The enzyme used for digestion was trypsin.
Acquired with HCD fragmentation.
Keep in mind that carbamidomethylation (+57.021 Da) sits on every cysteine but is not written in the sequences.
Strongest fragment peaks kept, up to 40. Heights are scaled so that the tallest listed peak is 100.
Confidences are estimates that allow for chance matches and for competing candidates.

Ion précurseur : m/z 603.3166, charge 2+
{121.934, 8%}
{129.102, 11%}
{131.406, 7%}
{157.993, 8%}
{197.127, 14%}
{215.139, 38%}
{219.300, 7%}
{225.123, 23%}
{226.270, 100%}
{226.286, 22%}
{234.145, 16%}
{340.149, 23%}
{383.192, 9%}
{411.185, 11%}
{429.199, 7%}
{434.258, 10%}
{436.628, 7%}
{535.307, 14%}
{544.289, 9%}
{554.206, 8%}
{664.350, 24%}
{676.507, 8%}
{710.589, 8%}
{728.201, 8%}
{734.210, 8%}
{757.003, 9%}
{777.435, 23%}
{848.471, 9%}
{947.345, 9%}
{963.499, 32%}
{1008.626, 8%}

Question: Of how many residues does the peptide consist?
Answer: 11 residues.

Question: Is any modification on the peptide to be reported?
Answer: No, there is none to report.

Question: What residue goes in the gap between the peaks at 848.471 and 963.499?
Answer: The gap amounts to 115.028; the matching residue is aspartate (D) at residue mass 115.027.

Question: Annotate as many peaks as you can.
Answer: y2 234.15; y4 434.26; y5 535.31; y6 664.35; y7 777.44; y8 848.47; y9 963.50; b4 429.20; y1-H2O 129.10; b2-H2O 225.12; b3-H2O 340.15; b4-H2O 411.19; a2 215.14

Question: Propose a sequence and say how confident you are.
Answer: ELDALETTVSK
Match confidence: secure, 99%
Other candidates: none in contention